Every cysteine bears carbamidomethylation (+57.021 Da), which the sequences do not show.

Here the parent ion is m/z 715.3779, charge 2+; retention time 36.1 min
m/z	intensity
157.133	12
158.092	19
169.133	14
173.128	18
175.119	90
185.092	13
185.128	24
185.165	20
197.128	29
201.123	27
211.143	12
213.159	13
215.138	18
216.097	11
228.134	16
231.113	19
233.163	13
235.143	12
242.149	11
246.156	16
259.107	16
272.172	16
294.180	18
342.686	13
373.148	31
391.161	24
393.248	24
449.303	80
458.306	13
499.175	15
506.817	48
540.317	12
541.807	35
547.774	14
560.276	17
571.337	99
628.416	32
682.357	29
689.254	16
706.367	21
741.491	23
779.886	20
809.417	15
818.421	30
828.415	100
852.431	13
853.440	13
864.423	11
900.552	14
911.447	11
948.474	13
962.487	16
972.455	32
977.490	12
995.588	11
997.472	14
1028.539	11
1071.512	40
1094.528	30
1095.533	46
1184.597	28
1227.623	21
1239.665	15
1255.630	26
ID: (+42.01)-MDEDRIGLVLAR - firm
PTMs: acetylation on the N-terminus
Theoretical neutral mass: 1428.7395 Da
Explained intensity: 37%
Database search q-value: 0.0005
Ions assigned:
  175.119 y1
  246.156 y2
  458.306 y4
  628.416 y6
  741.491 y7
  449.303 y8²⁺
  506.817 y9²⁺
  571.337 y10²⁺
  689.254 b5
  1071.512 b9
  1184.597 b10
  1255.630 b11
  158.092 y1-NH3
  1239.665 y11-NH3
  706.367 prec-H2O²⁺

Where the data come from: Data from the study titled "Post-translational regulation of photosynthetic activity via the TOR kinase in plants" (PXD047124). Source species: Nicotiana benthamiana. Recorded for this sample: material: leaf; treatment: biotin labelling; extract: streptavidin enrichment of biotinylated proteins. Proteins were digested with trypsin. Peptides were fragmented with HCD and the spectra were recorded on Q Exactive.